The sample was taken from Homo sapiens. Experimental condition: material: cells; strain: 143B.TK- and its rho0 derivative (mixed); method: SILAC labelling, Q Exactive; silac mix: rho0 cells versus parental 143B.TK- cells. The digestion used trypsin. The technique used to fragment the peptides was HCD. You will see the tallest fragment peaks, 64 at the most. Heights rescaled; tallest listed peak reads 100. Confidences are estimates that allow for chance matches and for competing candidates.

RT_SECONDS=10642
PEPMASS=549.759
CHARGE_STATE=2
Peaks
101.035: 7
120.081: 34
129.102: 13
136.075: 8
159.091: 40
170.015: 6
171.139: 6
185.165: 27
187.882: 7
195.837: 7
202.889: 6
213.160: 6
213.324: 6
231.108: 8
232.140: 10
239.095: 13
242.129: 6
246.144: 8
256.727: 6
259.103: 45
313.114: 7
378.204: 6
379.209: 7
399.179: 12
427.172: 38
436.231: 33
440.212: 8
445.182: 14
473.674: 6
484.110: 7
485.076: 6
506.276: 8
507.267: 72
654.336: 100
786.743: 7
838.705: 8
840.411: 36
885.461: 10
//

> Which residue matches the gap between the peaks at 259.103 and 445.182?
The separation is 186.079, consistent with tryptophan (W) at residue mass 186.079.

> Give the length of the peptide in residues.
10 residues.

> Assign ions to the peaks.
mz,ion
232.140,y2 +GR
379.209,y3 +F
436.231,y4 +G
507.267,y5 +A
654.336,y6 +F
840.411,y7 +W
101.035,b1 +[+43.0058]-G
259.103,b3 +GT
445.182,b4 +W
427.172,b4-H2O
231.108,a3
120.081,imm(F)
159.091,imm(W)

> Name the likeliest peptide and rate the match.
[+43.0058]-GGTWFAGFGR [0.99]

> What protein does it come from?
NADH dehydrogenase [ubiquinone] flavoprotein 1, mitochondrial (NDUFV1, P49821), residues 258 to 267.

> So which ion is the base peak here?
Ion: y6. m/z: 654.336. Corresponds to the last 6 residues (FAGFGR), charge 1+.

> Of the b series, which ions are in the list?
b1, b3 and b4.